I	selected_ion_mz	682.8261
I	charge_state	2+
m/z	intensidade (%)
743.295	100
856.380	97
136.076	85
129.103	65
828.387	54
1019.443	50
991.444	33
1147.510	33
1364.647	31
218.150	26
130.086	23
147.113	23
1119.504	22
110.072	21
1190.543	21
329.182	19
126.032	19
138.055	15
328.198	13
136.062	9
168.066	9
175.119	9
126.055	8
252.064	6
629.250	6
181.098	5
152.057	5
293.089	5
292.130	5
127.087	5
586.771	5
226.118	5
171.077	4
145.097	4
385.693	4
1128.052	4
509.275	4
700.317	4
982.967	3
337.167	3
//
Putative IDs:
#1 (+42.01)-ADRDENIYQAK (prob. 0.99)
PTMs: acetylation on the N-terminus | Chemical formula: C57H89N17O22 | Monoisotopic mass: 1363.6368 Da | Error: +0.6 ppm | Matched intensity: 80% | Source protein: 14-3-3 domain-containing protein (A0A913Y920) | Organism: Exaiptasia diaphana | Stretches of unproven order: A1-E5
Matched peaks: 129.10 (y1-H2O), 130.09 (y1-NH3), 136.08 (Imm-Y), 147.11 (y1), 218.15 (y2), 292.13 (int. YQ), 328.20 (y3-H2O), 329.18 (y3-NH3), 509.28 (y4), 629.25 (b5), 743.30 (b6), 828.39 (a7), 856.38 (b7), 991.44 (a8), 1019.44 (b8), 1119.50 (a9), 1147.51 (b9), 1364.65 (precursor)

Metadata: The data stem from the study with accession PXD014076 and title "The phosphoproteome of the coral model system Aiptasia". Organism(s): Exaiptasia diaphana. Proteins were proteolysed with trypsin. Fragment m/z values are singly charged equivalents where a charge could be assigned, and as recorded otherwise.